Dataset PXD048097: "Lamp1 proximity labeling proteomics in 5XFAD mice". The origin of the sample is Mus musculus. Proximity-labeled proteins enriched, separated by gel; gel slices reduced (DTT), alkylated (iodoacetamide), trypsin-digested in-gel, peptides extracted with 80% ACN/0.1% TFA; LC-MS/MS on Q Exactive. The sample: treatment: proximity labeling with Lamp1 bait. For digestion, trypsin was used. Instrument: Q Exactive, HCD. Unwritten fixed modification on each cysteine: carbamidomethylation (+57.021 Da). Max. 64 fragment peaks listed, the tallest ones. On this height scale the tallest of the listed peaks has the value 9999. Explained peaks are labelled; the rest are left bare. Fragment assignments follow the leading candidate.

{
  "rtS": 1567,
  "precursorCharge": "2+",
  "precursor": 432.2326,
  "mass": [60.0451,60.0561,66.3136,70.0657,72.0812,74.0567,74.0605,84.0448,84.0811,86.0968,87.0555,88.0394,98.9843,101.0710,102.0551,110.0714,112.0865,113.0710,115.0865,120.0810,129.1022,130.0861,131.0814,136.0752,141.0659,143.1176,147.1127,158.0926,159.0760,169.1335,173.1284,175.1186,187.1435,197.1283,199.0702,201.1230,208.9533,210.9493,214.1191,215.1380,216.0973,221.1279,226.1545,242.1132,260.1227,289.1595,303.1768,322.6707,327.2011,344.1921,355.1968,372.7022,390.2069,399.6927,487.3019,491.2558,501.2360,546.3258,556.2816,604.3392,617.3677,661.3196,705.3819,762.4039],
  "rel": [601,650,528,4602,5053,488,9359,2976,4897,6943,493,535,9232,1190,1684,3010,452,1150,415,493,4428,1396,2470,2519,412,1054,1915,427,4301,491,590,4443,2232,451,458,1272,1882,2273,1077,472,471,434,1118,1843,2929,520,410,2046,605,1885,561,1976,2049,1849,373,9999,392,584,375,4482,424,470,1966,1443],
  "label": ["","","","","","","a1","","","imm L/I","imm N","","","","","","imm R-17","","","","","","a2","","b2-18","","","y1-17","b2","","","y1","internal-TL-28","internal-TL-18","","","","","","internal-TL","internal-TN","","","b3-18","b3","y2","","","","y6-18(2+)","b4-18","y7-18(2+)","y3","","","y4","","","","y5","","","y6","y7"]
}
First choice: TGTLTTNR - toss-up / TGTLTSQR - long shot
The fragments do not clearly separate these candidates.
Observed mass: 862.451 Da